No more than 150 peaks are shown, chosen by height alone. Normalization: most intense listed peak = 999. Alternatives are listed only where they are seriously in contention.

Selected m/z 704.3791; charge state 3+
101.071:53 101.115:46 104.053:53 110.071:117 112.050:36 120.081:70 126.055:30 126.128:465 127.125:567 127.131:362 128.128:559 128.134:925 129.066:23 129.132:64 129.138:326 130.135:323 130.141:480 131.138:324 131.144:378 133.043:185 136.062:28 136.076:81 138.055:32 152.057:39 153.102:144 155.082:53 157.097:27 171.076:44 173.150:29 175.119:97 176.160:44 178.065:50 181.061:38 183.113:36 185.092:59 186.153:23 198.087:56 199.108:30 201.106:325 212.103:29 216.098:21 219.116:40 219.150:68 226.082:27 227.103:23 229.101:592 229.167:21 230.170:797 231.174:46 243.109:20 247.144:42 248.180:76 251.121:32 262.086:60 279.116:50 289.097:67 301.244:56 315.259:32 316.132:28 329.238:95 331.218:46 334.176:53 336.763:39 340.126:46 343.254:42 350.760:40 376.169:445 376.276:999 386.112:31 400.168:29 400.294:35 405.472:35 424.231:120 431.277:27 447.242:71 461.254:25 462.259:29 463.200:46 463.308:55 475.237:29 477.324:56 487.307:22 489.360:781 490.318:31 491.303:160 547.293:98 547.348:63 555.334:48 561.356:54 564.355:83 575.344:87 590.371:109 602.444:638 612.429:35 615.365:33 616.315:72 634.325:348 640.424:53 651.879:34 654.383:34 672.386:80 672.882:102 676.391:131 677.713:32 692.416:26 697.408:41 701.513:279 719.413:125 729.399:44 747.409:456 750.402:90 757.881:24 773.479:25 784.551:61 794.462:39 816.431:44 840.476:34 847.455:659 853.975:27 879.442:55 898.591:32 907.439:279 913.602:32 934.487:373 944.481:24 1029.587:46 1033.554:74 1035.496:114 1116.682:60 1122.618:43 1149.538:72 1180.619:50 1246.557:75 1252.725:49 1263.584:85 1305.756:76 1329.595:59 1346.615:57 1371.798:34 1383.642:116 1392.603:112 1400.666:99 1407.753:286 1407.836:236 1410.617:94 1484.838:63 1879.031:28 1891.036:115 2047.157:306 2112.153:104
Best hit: (tmt)-TSESLC(cam)QNNM(ox)VILK(tmt)
ID confidence: secure, 99%
Lower-ranked matches: -
Modifications: a TMT 6/10/11-plex tag on the N-terminus, carbamidomethylation on C6, oxidation on M10 and a TMT 6/10/11-plex tag on K14 | Elemental formula: C83[13C]8H157N21[15N]2O29S2 | Calculated mass: 2110.1168 Da | Error: -0.6 ppm | Explained intensity: 56% | Protein's organism: Homo sapiens | Order taken from the database: S2-E3
Fragment annotation: Imm-Q 101.07, Imm-M 104.05, reporter ion 126.13, reporter ion 127.13, reporter ion 127.13, reporter ion 128.13, reporter ion 128.13, reporter ion 129.13, reporter ion 129.14, reporter ion 130.14, reporter ion 130.14, reporter ion 131.14, reporter ion 131.14, Imm-C(cam) 133.04, intact tag 230.17, intact tag M+1 231.17, b1 331.22, y1 376.28, y2 489.36, b3 547.29, y3 602.44, b4-H2O 616.32, b4 634.33, y4 701.51, a5 719.41, b5-H2O 729.40, b5 747.41, y5-CH4SO 784.55, a6 879.44, y6-CH4SO 898.59, b6 907.44, b7 1035.50, b8 1149.54, b9-NH3 1246.56, b9 1263.58, b10-CH4SO 1346.62, b10-H2O 1392.60, b10 1410.62

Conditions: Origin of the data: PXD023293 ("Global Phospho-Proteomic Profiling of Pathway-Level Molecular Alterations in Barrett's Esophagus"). The sample was prepared from Homo sapiens. Conditions of this sample: material: esophageal biopsy; multiplexed: Barrett's esophagus, paired adjacent normal and non-Barrett's control biopsies. Proteolysis was carried out with trypsin. Instrument | Q Exactive HF-X. The peak lists were processed by MaxQuant, which moves fragments of known charge to their 1+ m/z.